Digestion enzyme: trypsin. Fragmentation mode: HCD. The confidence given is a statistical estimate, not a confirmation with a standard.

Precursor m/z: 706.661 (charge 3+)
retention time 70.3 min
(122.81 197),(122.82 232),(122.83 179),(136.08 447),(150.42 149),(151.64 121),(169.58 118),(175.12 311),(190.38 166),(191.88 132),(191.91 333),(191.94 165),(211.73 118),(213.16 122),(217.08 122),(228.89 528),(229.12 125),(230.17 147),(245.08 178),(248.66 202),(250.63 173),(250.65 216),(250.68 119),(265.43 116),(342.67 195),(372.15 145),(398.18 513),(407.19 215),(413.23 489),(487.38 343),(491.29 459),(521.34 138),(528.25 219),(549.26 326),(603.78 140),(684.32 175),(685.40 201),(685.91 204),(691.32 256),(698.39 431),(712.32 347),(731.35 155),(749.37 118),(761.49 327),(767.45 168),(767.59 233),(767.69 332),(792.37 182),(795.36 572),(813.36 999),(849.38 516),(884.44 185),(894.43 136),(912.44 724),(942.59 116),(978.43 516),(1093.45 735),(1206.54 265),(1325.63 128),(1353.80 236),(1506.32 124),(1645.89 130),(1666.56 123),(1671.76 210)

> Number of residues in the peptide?
It has 16 residues.

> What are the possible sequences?
(+229.16)-DM(+15.99)GYTVIDEGTYDTHR 99%

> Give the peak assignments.
Y immonium at 136.08, y1 at 175.12, internal VI at 213.16, internal DT at 217.08, internal ID at 229.12, intact tag at 230.17, internal DE at 245.08, y3 at 413.23, y4 at 528.25, b3 at 549.26, y10^2+ at 603.78, a4 at 684.32, y5 at 691.32, b4 at 712.32, b5-CH4SO at 749.37, y6 at 792.37, b5-H2O at 795.36, b5 at 813.36, y7 at 849.38, a6 at 884.44, b6-H2O at 894.43, b6 at 912.44, y8 at 978.43, y9 at 1093.45, y10 at 1206.54

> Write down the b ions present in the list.
b3, b4, b5 and b6.

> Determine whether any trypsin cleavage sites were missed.
There are none.

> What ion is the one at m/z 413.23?
It is y3 at m/z 413.23: the last 3 residues (THR), charge 1+.

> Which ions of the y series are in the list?
y1, y3, y4, y5, y6, y7, y8, y9 and y10.